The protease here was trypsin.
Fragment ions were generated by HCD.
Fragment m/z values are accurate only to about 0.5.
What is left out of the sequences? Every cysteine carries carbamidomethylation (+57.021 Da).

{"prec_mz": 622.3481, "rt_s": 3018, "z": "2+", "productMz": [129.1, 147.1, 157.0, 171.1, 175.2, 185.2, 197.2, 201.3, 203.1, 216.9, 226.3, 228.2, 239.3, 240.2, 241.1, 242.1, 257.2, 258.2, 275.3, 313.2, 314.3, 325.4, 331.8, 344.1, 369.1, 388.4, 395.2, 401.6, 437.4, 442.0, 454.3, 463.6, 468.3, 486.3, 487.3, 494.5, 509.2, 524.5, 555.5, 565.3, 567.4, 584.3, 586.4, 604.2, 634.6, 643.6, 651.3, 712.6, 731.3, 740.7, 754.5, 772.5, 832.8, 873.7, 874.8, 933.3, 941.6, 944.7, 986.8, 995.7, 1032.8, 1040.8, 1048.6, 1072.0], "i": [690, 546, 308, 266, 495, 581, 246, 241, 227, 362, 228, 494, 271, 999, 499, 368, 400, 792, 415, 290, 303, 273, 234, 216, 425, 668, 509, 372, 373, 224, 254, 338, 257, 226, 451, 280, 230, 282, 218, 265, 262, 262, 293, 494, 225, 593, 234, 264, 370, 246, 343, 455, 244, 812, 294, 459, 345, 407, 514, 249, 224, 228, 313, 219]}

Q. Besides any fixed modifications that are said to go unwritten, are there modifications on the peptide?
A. No.

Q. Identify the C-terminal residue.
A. K = lysine.

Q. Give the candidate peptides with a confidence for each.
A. EQLTEGVVIQK
Estimated probability: 99%

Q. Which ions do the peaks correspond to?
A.
129.1	y1-H2O
147.1	y1
240.2	b2-H2O
257.2	y2-H2O
258.2	b2
275.3	y2
388.4	y3
437.4	y8^2+
454.3	b4-H2O
487.3	y4
584.3	b5-NH3
586.4	y5
643.6	y6
772.5	y7
873.7	y8
874.8	y8 iso1
986.8	y9